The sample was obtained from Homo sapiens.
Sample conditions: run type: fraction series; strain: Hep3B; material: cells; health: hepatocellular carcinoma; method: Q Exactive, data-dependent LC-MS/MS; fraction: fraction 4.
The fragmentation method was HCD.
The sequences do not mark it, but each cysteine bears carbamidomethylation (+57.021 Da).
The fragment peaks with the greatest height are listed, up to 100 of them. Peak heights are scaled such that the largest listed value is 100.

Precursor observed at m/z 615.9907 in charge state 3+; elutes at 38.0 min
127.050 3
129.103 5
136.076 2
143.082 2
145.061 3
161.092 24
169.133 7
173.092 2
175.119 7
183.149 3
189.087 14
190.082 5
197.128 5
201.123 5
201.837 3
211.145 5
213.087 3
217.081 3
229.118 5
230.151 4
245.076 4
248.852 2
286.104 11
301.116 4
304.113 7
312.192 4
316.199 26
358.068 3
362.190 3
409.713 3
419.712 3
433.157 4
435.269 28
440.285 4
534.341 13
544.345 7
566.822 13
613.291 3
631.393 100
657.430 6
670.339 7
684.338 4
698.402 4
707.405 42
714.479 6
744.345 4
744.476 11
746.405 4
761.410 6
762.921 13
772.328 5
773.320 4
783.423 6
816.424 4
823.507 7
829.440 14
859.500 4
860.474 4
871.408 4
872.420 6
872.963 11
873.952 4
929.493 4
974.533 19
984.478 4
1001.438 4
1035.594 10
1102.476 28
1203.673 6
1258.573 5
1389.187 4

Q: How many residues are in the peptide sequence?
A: Its length is 16 residues.

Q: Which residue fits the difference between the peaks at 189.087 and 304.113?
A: The residue mass of aspartate (D) is 115.027, which matches the gap of 115.026.

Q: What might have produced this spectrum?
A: TSDEPLTKDDIPVFLR, very high, 99%

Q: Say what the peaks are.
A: y1 +R 175.119, y3 +FL 435.269, y4 +V 534.341, y5 +P 631.393, y5++ 316.199, y6 +I 744.476, y7 +D 859.500, y8 +D 974.533, y10 +TK 1203.673, y12++ +PL 707.405, y14++ +DE 829.440, y15++ +S 872.963, b2 +TS 189.087, b3 +D 304.113, b4 +E 433.157, b7 +PLT 744.345, b8 +K 872.420, b10 +DD 1102.476, y12-H2O++ 698.402, y13-H2O++ 762.921, b3-H2O 286.104, a2 161.092, internal PV-CO 169.133, internal PL-CO 183.149, internal PV 197.128, internal DI-CO 201.123, internal PL 211.145, internal DE-CO 217.081, internal DI 229.118, internal TK 230.151, internal DE 245.076, internal PLT 312.192, internal PLTK 440.285, internal PLTKDD 670.339